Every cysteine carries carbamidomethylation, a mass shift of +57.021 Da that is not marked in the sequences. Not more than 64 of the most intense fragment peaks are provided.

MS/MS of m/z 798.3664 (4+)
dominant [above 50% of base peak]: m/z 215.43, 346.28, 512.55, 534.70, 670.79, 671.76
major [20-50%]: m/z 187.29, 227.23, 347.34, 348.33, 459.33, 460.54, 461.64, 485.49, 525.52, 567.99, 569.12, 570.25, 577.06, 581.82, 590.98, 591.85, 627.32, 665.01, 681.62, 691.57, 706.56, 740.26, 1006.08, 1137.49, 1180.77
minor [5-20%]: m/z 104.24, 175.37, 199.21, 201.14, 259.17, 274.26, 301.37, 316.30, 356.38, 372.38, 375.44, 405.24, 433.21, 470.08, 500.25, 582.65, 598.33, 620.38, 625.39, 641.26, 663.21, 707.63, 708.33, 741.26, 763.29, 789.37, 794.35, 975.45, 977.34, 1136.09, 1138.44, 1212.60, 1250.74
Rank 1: EAGHGTQ[Deamidated]KEEIPEEELAEDVEEIDHAER 25% / EAGHGTQKEEIPEEELAEDVEEIDHAER via the M+1 peak 10% / none of these 65%
Peak annotations under the best match: y3 at 375.44, y4 at 512.55, y5 at 627.32, y6 at 740.26, y10 at 1212.60, y17+++ at 670.79, b2 at 201.14, b10++ at 534.70, y6 isotope at 741.26

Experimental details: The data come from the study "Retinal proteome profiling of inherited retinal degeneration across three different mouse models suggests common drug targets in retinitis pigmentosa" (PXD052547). Organism of origin: Mus musculus. The protein sample was treated with trypsin for digestion. The instrument in this experiment was Orbitrap Fusion Lumos; ions were fragmented by HCD. Low-resolution MS/MS; allow 0.5 m/z on fragment masses.